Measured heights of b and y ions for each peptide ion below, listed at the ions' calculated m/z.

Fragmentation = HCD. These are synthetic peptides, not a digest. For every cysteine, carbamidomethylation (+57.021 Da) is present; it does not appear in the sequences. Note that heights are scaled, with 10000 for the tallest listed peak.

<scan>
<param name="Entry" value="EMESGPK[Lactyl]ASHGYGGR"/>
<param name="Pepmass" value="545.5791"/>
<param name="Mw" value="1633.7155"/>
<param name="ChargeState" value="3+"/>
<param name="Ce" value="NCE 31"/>
<MZ>145.085 175.119 232.140 261.090 289.162 323.656 367.172 390.133 402.691 452.225 477.165 502.749 509.247 534.186 551.275 579.786 623.302 646.306 687.823 733.338 753.344 804.375 1004.491 1101.544 1158.565</MZ>
<y>14 1611 264 2067 1327 1464 1342 253 3606 1135 23 1987 3955 21 10000 8901 8608 2067 3181 3684 400 4434 964 244 47</y>
<annotation>"y3++" "y1" "y2" "b2" "y3" "y6++" "y7++" "b3" "y8++" "y4" "b4" "y9++" "y5" "b5" "y10++" "y11++" "y12++" "y6" "y13++" "y7" "y14++" "y8" "y9" "y10" "y11"</annotation>
</scan>

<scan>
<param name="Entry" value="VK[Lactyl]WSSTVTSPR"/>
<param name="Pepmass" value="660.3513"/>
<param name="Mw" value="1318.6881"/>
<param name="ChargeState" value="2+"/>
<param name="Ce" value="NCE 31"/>
<MZ>175.119 272.172 280.164 300.192 330.671 359.204 460.251 481.253 510.759 559.320 660.335 747.400 761.383 834.432 1020.511 1145.584 1220.627</MZ>
<y>297 55 27 367 4 81 75 24 23 61 10000 97 17 292 748 4 2</y>
<annotation>"y1" "y2" "y5++" "b2" "b5++" "y3" "y4" "b8++" "y9++" "y5" "b5" "y7" "b6" "y8" "y9" "b10" "y10"</annotation>
</scan>

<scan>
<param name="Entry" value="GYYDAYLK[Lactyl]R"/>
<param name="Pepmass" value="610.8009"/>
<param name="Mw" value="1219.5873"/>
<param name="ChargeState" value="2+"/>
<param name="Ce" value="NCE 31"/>
<MZ>175.119 221.092 326.195 375.235 384.155 488.319 499.182 500.759 570.219 651.382 722.420 733.283 837.446 1000.510</MZ>
<y>6426 9082 188 1965 1028 4683 256 661 414 7368 9468 34 10000 8291</y>
<annotation>"y1" "b2" "y4++" "y2" "b3" "y3" "b4" "y7++" "b5" "y4" "y5" "b6" "y6" "y7"</annotation>
</scan>

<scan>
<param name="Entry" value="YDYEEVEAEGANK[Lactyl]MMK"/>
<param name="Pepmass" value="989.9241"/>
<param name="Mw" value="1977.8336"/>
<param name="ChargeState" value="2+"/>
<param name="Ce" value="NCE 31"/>
<MZ>147.113 278.153 279.098 409.194 442.161 490.731 526.249 571.203 609.310 700.246 723.353 794.390 799.314 851.411 908.392 928.357 980.454 999.394 1051.491 1128.437 1180.534 1279.602 1408.645 1537.687</MZ>
<y>4067 2264 8750 3130 4011 302 1289 3462 3174 4915 2474 2786 1527 8813 302 475 5894 229 4526 152 10000 4570 1837 1346</y>
<annotation>"y1" "y2" "b2" "y3" "b3" "y8++" "y9++" "b4" "y4" "b5" "y5" "y6" "b6" "y7" "y15++" "b7" "y8" "b8" "y9" "b9" "y10" "y11" "y12" "y13"</annotation>
</scan>